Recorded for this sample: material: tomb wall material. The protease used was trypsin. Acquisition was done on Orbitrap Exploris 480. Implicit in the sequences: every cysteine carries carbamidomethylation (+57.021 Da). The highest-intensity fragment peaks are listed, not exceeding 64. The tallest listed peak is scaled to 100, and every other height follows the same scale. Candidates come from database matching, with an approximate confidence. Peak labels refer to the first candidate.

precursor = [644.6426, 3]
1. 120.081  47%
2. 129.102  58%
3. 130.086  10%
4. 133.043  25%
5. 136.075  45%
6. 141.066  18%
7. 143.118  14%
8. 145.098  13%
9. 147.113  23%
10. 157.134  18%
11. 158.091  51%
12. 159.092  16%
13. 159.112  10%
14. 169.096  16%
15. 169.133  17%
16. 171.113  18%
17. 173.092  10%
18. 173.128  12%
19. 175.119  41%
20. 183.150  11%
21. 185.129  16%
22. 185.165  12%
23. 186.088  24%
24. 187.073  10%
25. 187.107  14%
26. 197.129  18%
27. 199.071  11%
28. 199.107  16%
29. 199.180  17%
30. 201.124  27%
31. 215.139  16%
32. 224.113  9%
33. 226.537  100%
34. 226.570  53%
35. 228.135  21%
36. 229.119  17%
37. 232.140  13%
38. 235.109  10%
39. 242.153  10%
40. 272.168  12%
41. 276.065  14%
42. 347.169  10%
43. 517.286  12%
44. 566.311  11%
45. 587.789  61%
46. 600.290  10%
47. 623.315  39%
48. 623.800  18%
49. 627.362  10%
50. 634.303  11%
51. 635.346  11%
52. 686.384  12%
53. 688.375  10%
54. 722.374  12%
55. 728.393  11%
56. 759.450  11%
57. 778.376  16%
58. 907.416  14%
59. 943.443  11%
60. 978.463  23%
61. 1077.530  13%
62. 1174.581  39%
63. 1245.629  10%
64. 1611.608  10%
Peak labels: 175.119 (y1) | 232.140 (y2) | 347.169 (y3) | 778.376 (y7) | 907.416 (y8) | 978.463 (y9) | 1077.530 (y10) | 1174.581 (y11) | 587.789 (y11(2+)) | 1245.629 (y12) | 623.315 (y12(2+)) | 186.088 (b2) | 158.091 (a2) | 133.043 (imm(C(cam)))
Rank 1: NACDILAPVAESTKDDGR
Conf.: high
PTMs: only the fixed ones
Theoretical neutral mass: 1930.9055 Da
Precursor error: +0.3 ppm
Neutral mass: 1930.906 Da
Order taken from the database: N1-A2, C3-L6, S12-D15